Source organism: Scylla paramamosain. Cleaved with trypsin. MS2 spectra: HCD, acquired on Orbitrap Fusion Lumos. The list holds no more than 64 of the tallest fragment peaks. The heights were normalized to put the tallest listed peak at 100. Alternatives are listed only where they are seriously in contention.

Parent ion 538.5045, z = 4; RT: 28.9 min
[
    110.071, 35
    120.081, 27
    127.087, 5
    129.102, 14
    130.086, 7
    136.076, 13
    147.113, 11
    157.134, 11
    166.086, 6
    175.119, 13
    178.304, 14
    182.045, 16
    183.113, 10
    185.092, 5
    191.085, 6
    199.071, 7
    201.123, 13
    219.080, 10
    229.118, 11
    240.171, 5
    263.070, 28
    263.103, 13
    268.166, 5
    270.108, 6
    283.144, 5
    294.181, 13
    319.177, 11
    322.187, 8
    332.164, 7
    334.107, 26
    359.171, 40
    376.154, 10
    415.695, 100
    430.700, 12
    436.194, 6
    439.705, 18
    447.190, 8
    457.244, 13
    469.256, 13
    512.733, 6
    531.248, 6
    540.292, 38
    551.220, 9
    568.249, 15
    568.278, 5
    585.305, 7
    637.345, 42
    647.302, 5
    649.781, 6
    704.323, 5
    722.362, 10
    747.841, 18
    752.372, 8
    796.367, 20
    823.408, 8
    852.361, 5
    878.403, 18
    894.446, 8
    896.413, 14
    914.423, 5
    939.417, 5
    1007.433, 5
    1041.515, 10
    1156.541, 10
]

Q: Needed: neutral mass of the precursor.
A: It is 2149.989 Da, since (m/z − 1.00728) × 4 gives that value.

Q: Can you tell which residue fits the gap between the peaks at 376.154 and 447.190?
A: The match is alanine (A): gap 71.036, residue mass 71.037.

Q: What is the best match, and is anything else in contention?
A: LDM[+15.9949]ALPSGGHDFATHQYFK - 99%

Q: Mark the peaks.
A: 110.071 (H immonium), 120.081 (F immonium), 129.102 (y1-H2O+), 130.086 (y1-NH3+), 136.076 (Y immonium), 147.113 (y1+), 201.123 (a2+), 229.118 (b2+), 294.181 (y2+), 332.164 (M[+15.9949]AL internal), 334.107 (DM[+15.9949]A internal), 376.154 (b3+), 436.194 (PSGGH internal), 447.190 (b4+), 457.244 (y3+), 531.248 (y14+++), 551.220 (PSGGHD internal), 568.278 (y4-NH3+), 585.305 (y4+), 647.302 (y10++), 704.323 (y12++), 722.362 (y5+), 747.841 (y13++), 796.367 (y14++), 823.408 (y6+), 894.446 (y7+), 1041.515 (y8+), 1156.541 (y9+)

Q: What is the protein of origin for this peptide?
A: Fibrinogen C-terminal domain-containing protein (O3P69_015306, A0AAW0T5P5), residues 241 to 259.

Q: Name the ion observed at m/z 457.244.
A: m/z 457.244 = y3+; the last 3 residues (YFK), charge 1+.

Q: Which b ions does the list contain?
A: b2, b3 and b4.